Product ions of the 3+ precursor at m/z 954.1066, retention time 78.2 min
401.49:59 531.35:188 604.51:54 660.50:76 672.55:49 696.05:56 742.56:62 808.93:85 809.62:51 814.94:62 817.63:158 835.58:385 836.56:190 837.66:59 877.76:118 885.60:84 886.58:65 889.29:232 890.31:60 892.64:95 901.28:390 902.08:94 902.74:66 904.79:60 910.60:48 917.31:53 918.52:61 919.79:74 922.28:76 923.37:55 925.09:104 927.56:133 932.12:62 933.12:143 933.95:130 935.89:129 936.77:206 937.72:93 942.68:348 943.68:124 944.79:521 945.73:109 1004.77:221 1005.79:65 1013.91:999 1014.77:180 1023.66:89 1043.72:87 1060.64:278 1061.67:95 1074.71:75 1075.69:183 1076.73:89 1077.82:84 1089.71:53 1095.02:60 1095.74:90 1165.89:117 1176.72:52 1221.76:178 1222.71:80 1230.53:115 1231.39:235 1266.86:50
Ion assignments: 531.35 -> y5 | 660.50 -> y6 +E | 885.60 -> y8 +PQ | 942.68 -> y9 +G | 1043.72 -> y10 +T | 808.93 -> y16++ | 901.28 -> y18++ +PS | 936.77 -> y19++ +A | 1013.91 -> y21++ +PG | 1095.02 -> y22++ +Y | 1230.53 -> y24++ +PC[Propionamide] | 401.49 -> b4 | 672.55 -> b6 +PC[Propionamide] | 835.58 -> b7 +Y | 1060.64 -> b10 +PGA | 1165.89 -> b23++ | 1004.77 -> y21-H2O++ | 1221.76 -> y24-H2O++ | 836.56 -> b7 isotope | 943.68 -> y9 isotope | 1061.67 -> b10 isotope
Putative IDs:
1) VTEAPC[Propionamide]YPGAPSTEASGQTGPQEPTSAR | 35%
2) anything else | 65%

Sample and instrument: Species of origin: Homo sapiens. Sample conditions: material: carotid atherosclerotic plaque tissue; clinical group: carotid atherosclerosis; method: SDS-PAGE in-gel tryptic digest, label-free LC-MS/MS; fraction: gel band 7. Proteolysis was carried out with trypsin. For these spectra the fragmentation method was CID. Fragment tolerance: 0.5 m/z.